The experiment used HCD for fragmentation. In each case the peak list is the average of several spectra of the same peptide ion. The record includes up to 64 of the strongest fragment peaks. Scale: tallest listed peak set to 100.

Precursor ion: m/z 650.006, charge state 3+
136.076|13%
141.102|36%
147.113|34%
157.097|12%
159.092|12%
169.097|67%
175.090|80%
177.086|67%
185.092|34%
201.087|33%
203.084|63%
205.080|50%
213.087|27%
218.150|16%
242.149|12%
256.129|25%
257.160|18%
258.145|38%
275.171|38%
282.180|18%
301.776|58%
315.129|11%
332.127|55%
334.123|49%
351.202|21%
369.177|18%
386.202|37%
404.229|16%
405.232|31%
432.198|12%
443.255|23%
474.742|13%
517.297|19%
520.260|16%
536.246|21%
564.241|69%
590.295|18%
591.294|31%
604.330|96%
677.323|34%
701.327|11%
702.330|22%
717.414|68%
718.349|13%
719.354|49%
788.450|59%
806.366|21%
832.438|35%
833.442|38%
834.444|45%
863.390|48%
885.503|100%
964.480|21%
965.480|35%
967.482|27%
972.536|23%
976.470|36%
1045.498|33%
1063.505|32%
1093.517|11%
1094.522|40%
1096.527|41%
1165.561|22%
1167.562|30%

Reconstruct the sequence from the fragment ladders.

The neutral mass is 1946.996 Da for the 3+ precursor at m/z 650.006.

y ions: C-terminus first, starting mass water plus a proton (19.018):
y1 147.113: +128.095 = K
y2 275.171: +128.058 = Q
y4 517.297: +242.126 = perhaps E + L/I, or K + N (order unknown)
y5 604.330: +87.033 = S
y6 717.414: +113.084 = L/I
y7 788.450: +71.036 = A
y8 885.503: +97.053 = P
y9 972.536: +87.033 = S
From the final y ion to the full peptide (MH+): 975.47 = a gap of unknown composition

Reading from the N-terminal end, the b series starts at a proton (1.007):
b2 213.087: +212.080 = perhaps D + P (order unknown)
b? 564.241: +351.154 = a gap of unknown composition
b? 677.323: +113.082 = L/I
b? 806.366: +129.043 = E
b? 863.390: +57.024 = G
b? 976.470: +113.080 = L/I
b? 1063.505: +87.035 = S

These singly charged ions give only part of the sequence: <212.080><351.154>LEGLSPALS<242.126>QK. Leu and Ile weigh the same, so both are written L.

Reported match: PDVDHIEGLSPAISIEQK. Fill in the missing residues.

- PD: calculated 212.080, observed 212.080
- VDH: calculated 351.154, observed 351.154
- IE: calculated 242.127, observed 242.126
Total: 1946.995 Da calculated, 1946.996 Da from the precursor.

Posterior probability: 0.99
Labelled peaks: y8 = 885.503, y5 = 604.330, b5 = 564.241, y6 = 717.414, internal PA = 169.097, y7 = 788.450, b8 = 863.390, y2 = 275.171, y2-NH3 = 258.145, y3-H2O = 386.202, b9 = 976.470, internal PA-CO = 141.102, b6 = 677.323, a2 = 185.092, y1 = 147.113, b10-H2O = 1045.498, b10 = 1063.505, b2 = 213.087, internal SPA = 256.129, y9 = 972.536, y8 2+ = 443.255, a5 = 536.246, b7 = 806.366, y4 = 517.297, y2-H2O = 257.160, internal PAI = 282.180, b8 2+ = 432.198